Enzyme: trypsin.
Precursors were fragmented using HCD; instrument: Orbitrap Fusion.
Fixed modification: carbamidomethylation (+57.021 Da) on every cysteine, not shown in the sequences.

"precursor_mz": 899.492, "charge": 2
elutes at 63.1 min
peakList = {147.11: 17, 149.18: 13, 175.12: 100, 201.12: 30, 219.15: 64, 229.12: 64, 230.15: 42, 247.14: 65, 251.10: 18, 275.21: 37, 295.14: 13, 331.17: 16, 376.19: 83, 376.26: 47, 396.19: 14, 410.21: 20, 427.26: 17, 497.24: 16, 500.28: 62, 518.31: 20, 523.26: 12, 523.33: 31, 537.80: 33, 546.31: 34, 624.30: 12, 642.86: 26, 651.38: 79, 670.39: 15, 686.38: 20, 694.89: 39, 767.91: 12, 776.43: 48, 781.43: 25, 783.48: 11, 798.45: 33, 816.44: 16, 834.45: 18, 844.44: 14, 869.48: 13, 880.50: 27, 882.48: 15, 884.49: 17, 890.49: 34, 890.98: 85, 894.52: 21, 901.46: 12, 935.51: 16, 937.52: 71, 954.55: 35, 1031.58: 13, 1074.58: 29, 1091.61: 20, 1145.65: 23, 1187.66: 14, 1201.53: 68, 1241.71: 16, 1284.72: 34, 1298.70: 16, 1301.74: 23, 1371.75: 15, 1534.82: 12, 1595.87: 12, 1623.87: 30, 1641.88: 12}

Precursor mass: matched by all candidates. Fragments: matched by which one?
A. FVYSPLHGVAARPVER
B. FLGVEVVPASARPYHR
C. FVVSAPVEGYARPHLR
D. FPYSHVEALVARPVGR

FVYSPLHGVAARPVER, option A.

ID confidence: high, 99%
Interpreted peaks: 175.12 y1, 890.98 precursor-NH3++, 651.38 y12++, 937.52 y9-NH3, 247.14 b2, 219.15 a2, 229.12 internal VE, 500.28 y4, 776.43 y14++, 694.89 y13++, 954.55 y9, 890.49 precursor-H2O++, 546.31 y10++, 1284.72 y12-NH3, 798.45 y7, 537.80 y10-NH3++, 201.12 internal VE-CO, 1623.87 b15, 1074.58 y10-NH3, 880.50 y8-NH3, 642.86 y12-NH3++, 781.43 y7-NH3, 1301.74 y12, 686.38 y13-NH3++, 1091.61 y10, 410.21 b3, 251.10 internal YS, 497.24 b4, 1298.70 b12, 816.44 a7, 1371.75 y13-NH3, 844.44 b7, 1187.66 y11-NH3, 1534.82 y14-NH3, 901.46 b8, 767.91 y14-NH3++, 1595.87 a15